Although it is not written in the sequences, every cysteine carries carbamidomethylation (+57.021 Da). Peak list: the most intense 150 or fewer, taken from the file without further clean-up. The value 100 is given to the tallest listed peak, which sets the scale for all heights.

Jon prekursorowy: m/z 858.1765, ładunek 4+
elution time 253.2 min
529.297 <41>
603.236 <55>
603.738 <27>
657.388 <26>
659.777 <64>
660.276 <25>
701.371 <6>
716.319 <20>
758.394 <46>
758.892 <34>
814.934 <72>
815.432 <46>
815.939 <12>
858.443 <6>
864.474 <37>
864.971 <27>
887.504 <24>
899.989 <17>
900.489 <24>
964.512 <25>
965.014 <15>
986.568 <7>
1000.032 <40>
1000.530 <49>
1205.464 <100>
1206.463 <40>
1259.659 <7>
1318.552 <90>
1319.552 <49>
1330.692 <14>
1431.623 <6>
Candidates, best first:
#1 YASASHESGDAELIAEAVLNAADSAVMVKPDVAK | highly likely
Error: -0.0 ppm
Bonds covered: 15 of 33
Species: Pseudomonas putida
Measured neutral mass: 3428.677 Da
Residues the ladder does not order: Y1-E12, D23-A25, M27-V28, P30-K34
Identified fragments:
m/z 529.297: y5
m/z 603.236: b12^2+
m/z 603.738: b12^2+ M+1
m/z 657.388: y6
m/z 659.777: b13^2+
m/z 660.276: b13^2+ M+1
m/z 701.371: y14^2+
m/z 716.319: b14^2+
m/z 758.394: y15^2+
m/z 758.892: y15^2+ M+1
m/z 814.934: y16^2+
m/z 815.432: y16^2+ M+1
m/z 815.939: y16^2+ M+2
m/z 864.474: y17^2+
m/z 864.971: y17^2+ M+1
m/z 887.504: y8
m/z 899.989: y18^2+
m/z 900.489: y18^2+ M+1
m/z 964.512: y19^2+
m/z 965.014: y19^2+ M+1
m/z 986.568: y9
m/z 1000.032: y20^2+
m/z 1000.530: y20^2+ M+1
m/z 1205.464: b12
m/z 1206.463: b12 M+1
m/z 1259.659: y12
m/z 1318.552: b13
m/z 1319.552: b13 M+1
m/z 1330.692: y13
m/z 1431.623: b14

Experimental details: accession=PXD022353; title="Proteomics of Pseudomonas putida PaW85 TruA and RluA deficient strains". Organism: Pseudomonas putida KT2440. Conditions of this sample: strain: PaW85 (KT2440 isogenic); material: whole cells; genotype: wild type; medium: M9 glucose + casamino acids; time: mid-log phase. Digested with trypsin. Acquired on LTQ Orbitrap XL.